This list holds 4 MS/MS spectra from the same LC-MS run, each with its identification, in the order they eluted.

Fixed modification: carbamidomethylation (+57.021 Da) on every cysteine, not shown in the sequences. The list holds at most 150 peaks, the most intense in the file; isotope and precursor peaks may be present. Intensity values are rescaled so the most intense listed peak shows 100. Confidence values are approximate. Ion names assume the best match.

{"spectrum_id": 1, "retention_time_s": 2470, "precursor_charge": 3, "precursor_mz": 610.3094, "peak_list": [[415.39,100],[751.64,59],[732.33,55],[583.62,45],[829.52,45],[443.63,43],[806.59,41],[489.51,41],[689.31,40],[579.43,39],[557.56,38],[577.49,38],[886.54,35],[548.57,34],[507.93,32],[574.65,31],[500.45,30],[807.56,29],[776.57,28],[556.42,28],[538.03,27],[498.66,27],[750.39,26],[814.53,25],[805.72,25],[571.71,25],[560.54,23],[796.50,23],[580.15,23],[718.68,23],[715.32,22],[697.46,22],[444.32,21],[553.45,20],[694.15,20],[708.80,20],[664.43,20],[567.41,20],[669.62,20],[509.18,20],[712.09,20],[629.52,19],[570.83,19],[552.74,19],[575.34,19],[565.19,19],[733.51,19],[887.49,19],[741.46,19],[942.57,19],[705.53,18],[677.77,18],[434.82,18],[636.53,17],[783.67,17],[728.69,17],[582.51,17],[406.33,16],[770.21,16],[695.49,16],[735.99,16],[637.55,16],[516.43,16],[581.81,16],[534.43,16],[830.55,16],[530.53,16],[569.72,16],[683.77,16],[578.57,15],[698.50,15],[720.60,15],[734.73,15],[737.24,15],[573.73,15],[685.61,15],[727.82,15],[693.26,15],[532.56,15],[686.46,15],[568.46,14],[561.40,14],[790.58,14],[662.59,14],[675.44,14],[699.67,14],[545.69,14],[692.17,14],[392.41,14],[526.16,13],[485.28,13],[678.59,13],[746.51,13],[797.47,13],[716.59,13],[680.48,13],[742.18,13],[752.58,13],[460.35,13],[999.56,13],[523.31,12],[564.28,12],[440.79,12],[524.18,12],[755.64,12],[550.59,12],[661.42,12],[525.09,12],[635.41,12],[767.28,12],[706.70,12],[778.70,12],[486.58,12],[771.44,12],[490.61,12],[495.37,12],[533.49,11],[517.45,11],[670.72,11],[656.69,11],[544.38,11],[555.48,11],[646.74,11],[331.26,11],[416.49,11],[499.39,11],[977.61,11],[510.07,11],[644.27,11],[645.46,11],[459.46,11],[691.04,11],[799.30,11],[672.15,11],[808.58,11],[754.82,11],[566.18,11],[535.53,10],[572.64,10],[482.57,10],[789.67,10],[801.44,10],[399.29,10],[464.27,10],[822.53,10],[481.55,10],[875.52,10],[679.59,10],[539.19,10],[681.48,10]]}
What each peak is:
ion	m/z
y7 2+ or a4	415.39
y6	732.33
y7	829.52
y8 2+	443.63
y10 2+	557.56
y8	886.54
y9 2+	507.93
b8	814.53
y12 2+	629.52
y6 isotope	733.51
y8 isotope	887.49
b9	942.57
y4	534.43
y7 isotope	830.55
b10	999.56
y5	635.41
Sequence: LTLDQGSVQGPPTETER at M+1 [high]

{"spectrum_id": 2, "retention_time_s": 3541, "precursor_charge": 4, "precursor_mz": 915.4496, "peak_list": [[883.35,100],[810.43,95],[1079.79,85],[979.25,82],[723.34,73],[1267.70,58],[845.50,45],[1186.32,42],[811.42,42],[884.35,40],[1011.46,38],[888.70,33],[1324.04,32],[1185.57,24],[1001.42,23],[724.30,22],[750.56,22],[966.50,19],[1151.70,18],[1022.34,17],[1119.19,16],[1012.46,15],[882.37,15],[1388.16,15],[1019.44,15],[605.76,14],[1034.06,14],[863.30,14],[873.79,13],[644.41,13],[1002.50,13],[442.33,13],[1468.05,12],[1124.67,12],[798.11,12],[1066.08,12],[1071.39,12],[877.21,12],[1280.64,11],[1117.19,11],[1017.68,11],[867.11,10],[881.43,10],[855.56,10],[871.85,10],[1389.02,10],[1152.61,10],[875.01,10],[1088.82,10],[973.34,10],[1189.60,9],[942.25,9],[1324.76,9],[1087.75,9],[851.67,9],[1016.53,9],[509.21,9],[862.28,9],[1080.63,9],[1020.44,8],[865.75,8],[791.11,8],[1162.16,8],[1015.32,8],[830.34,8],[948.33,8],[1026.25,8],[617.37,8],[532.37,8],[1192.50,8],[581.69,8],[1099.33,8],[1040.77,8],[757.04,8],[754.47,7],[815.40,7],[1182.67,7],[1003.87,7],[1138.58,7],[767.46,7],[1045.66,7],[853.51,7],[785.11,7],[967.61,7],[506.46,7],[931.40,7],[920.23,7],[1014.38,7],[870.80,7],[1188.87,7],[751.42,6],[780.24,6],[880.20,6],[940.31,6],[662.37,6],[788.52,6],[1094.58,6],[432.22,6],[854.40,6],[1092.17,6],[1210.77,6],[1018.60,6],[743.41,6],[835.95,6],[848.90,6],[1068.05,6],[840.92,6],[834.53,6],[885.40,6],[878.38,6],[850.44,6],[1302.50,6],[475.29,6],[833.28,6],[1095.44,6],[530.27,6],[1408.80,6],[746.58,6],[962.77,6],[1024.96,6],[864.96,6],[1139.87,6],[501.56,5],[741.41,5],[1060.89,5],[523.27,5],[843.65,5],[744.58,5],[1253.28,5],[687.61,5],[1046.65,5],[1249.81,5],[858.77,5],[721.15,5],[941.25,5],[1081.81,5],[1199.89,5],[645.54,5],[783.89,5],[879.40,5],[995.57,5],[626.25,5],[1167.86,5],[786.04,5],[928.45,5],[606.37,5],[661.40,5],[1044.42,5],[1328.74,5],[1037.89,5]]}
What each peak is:
ion	m/z
y6	883.35
b21 2+	1079.79
b27 3+	979.25
y5	723.34
b24 3+	845.50
y6 isotope	884.35
y7	1011.46
b25 2+	1324.04
b23 2+	1185.57
y5 isotope	724.30
y11 2+	750.56
b20 2+	1022.34
y7 isotope	1012.46
b26 2+	1388.16
b12 2+	605.76
y9 2+	644.41
y6 2+	442.33
b27 2+	1468.05
y8 or y29 3+	1124.67
y21 2+	1280.64
b8	855.56
b16-H2O 2+ or b23 3+	791.11
b12	1210.77
y4	626.25
Sequence: GLDQALKEGGKLPPPPPPSYDPDYIQCPYCQR at M+2 [fairly high]

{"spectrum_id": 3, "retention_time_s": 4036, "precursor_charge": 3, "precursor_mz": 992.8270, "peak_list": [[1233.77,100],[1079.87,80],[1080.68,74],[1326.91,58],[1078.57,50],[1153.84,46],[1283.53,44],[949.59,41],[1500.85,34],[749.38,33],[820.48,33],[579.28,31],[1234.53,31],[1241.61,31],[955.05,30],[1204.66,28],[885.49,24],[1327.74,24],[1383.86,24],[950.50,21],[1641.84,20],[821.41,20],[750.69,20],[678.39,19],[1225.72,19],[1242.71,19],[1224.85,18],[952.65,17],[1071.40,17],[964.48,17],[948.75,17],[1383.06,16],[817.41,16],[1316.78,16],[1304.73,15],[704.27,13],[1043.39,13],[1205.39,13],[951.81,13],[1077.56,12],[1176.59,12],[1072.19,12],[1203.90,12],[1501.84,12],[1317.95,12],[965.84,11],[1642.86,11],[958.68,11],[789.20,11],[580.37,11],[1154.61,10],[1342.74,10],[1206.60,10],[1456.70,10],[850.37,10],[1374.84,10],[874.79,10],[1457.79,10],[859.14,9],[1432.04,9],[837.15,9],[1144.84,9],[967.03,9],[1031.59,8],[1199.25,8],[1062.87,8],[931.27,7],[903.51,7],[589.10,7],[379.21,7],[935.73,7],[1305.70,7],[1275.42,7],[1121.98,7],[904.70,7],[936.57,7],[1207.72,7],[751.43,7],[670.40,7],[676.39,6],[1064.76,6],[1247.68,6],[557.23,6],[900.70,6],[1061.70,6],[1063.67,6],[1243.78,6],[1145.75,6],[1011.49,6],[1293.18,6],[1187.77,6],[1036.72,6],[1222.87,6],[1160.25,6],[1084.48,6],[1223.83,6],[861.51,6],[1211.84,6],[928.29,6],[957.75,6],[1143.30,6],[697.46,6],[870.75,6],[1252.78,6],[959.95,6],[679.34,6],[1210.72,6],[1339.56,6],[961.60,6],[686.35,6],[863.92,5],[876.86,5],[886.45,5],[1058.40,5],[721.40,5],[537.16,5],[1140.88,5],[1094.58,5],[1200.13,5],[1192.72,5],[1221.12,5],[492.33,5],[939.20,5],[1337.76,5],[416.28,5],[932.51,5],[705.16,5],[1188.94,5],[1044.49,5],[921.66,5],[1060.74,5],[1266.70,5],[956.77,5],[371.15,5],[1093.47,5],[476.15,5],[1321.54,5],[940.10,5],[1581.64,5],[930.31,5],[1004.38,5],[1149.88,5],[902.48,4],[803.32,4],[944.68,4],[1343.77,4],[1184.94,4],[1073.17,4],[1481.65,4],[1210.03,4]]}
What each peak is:
ion	m/z
y20 2+	1233.77
y18 2+	1079.87
y22 2+	1326.91
y9	1078.57
y19 2+	1153.84
y21 2+	1283.53
y8 or b16 2+	949.59
y6	749.38
y7	820.48
y4	579.28
y10	1241.61
y24 3+	955.05
y15 2+	885.49
y14	1641.84
y5	678.39
y10 isotope	1242.71
y23 2+	1383.06
b7 or b14 2+	817.41
b9	1043.39
y14 isotope	1642.86
y4 isotope	580.37
y11	1342.74
y12	1456.70
y12 isotope	1457.79
b15-H2O 2+	859.14
y24 2+	1432.04
y17 2+	1031.59
b21 2+	1199.25
b6	670.40
y5 isotope	679.34
b5-H2O	492.33
y3	416.28
b9 isotope	1044.49
y11 isotope	1343.77
Sequence: IPLSVCFPEYKGQNTYEEAAVYIQR at M+1 [high]

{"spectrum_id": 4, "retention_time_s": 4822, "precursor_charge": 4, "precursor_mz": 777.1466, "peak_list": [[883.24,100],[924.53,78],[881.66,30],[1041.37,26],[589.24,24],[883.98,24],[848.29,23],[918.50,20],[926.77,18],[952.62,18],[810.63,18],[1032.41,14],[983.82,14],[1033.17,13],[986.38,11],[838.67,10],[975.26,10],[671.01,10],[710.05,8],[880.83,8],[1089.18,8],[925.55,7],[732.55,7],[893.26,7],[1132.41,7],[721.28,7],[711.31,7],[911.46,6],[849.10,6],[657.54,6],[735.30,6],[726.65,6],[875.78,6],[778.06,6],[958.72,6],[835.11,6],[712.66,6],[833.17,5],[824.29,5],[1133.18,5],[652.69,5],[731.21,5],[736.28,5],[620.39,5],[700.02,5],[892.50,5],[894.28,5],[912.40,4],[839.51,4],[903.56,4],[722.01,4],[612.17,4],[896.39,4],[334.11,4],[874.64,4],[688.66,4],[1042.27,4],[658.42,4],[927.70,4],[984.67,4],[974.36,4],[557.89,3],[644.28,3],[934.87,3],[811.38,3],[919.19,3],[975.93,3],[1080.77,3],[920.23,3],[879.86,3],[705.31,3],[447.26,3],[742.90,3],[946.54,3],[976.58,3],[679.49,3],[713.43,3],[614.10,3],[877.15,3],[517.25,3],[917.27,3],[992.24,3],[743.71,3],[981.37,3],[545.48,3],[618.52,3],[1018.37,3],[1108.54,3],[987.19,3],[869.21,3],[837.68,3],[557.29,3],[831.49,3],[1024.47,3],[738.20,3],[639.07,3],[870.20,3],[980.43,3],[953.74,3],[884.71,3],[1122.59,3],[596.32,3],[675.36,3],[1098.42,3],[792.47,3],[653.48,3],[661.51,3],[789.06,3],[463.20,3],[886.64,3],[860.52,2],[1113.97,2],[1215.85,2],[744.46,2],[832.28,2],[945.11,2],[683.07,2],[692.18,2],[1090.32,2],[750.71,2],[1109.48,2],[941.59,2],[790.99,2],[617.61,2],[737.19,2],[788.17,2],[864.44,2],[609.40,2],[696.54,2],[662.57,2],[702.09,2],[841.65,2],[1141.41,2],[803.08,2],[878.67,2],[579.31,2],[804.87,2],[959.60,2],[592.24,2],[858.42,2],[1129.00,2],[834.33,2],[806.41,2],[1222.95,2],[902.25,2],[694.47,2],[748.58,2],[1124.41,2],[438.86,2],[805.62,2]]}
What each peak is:
ion	m/z
y15 2+	883.24
y24 3+	924.53
y18 2+	1041.37
y15 3+	589.24
y7	848.29
y16 2+	926.77
y17 2+	983.82
b12 2+	671.01
b6	711.31
b8	911.46
y7 isotope	849.10
y5	620.39
b8 isotope	912.40
b3	334.11
y8	976.58
b9	1024.47
b5	596.32
Sequence: MTTDFDLSLDNSPLLQSIHQLDFVQVK at M+1 [high]

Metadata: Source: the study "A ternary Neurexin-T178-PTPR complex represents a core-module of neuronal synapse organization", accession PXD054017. Species in the dataset: Mus musculus and Rattus norvegicus. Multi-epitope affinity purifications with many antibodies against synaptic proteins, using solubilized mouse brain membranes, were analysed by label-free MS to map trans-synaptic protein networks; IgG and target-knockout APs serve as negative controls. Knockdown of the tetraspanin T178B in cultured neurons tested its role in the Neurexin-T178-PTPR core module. Proteins were subjected to digestion with trypsin. The fragment scans are low resolution (about ±0.5 m/z).